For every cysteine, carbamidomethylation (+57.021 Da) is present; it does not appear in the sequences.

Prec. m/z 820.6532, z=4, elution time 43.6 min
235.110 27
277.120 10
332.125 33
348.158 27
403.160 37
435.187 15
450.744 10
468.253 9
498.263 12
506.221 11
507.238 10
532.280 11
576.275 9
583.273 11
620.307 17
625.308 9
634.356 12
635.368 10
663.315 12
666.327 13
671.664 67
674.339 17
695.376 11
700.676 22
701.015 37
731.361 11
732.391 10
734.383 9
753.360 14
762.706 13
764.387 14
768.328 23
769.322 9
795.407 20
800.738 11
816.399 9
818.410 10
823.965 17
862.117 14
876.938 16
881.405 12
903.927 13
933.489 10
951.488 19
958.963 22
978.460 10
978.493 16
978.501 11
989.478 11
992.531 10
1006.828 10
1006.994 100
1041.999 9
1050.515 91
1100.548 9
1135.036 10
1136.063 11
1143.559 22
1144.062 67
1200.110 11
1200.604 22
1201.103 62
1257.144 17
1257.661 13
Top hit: DFSAFEAILSVSPYYNKPTQEGIYQHFK, probability 0.90
Precursor mass error: -2.7 ppm
Explained intensity: 59%
Backbone bonds with an ion: 8 of 27
Observed mass: 3278.584 Da
Residues the ladder does not order: D1-A7, S10-V11, P13-Y14, N16-K17, P18-K28
Fragment ions: 1006.994 [y(16)(2+)] | 1050.515 [y(17)(2+)] | 671.664 [y(16)(3+)] | 1201.103 [y(20)(2+) M+2] | 403.160 [b(4)-H2O] | 701.015 [y(17)(3+) M+1] | 332.125 [b(3)-H2O] | 235.110 [a(2)] | 348.158 [internal-AFE] | 768.328 [b(7)] | 1200.604 [y(20)(2+) M+1] | 1143.559 [y(19)(2+)] | 700.676 [y(17)(3+)] | 795.407 [y(13)(2+)] | 674.339 [y(11)(2+)] | 876.938 [y(14)(2+)] | 435.187 [internal-SAFE] | 666.327 [internal-PYYNK] | 762.706 [y(19)(3+)] | 881.405 [b(8)] | 1200.110 [y(20)(2+)] | 277.120 [internal-FE] | 818.410 [y(6)-NH3] | 1135.036 [y(19)-NH3(2+)] | 1041.999 [y(17)-NH3(2+)] | 816.399 [precursor-NH3(4+)]

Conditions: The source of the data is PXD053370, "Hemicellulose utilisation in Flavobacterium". Sample source (organism): Flavobacterium sp. F52. Conditions of this sample: strain: DSM2064 (UW101); material: whole cells; medium: minimal A medium with xyloglucan. Protease for the digest: trypsin. The instrument was Orbitrap Fusion.